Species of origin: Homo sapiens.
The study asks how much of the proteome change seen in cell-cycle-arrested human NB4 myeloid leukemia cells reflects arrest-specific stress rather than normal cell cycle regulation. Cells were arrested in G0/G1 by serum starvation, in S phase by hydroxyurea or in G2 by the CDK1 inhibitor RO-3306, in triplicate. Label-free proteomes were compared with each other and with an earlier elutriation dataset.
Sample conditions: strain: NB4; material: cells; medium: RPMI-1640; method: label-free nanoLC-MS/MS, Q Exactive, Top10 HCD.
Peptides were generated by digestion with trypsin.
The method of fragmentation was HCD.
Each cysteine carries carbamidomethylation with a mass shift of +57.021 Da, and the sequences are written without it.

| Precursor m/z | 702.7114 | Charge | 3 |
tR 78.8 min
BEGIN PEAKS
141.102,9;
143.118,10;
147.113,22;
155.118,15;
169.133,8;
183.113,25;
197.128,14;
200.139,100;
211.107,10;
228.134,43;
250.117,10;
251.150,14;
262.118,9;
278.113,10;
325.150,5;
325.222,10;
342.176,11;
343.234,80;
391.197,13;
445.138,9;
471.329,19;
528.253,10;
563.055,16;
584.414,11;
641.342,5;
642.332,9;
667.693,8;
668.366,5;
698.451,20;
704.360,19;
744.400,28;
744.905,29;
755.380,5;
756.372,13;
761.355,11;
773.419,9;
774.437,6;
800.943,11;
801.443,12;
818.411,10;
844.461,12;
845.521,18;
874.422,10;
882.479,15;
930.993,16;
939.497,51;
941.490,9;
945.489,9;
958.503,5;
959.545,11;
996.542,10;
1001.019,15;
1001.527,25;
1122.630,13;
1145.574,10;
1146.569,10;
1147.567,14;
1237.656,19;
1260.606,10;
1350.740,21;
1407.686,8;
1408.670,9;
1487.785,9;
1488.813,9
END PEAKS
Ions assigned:
- y1, 147.113
- y3, 343.234
- y4, 471.329
- y5, 584.414
- y6, 698.451
- y7, 845.521
- y9, 1122.630
- y10, 1237.656
- y11, 1350.740
- y12, 1487.785
- y12++, 744.400
- y13++, 800.943
- y14++, 882.479
- y15++, 939.497
- b2, 228.134
- b3, 342.176
- b6, 755.380
- b9, 1146.569
- b10, 1260.606
- b11, 1407.686
- b12++, 761.355
- y3-H2O, 325.222
- y15-NH3++, 930.993
- b2-NH3, 211.107
- b3-NH3, 325.150
- a2, 200.139
- PV-CO internal, 169.133
- PV internal, 197.128
- NY-CO internal, 250.117
- LH internal, 251.150
- NF internal, 262.118
- NY internal, 278.113
- LNY internal, 391.197
- NYLH internal, 528.253
- y12++ M+1, 744.905
- y13++ M+1, 801.443
- b9 M+1, 1147.567
What it could be:
1) NLNYLHLDYNFNLKPVK as its M+1 isotope	0.90
Modifications: none | Chemical formula: C99H149N25O26 | Cleavages seen: 14 of 16 | Protein match: Pre-mRNA-processing-splicing factor 8 (PRPF8, Q6P2Q9) | Position in protein: 512-528 | Organism: Homo sapiens | Neutral mass: 2105.112 Da (M+1 peak) | Residues the ladder does not order: N1-L2, P15-V16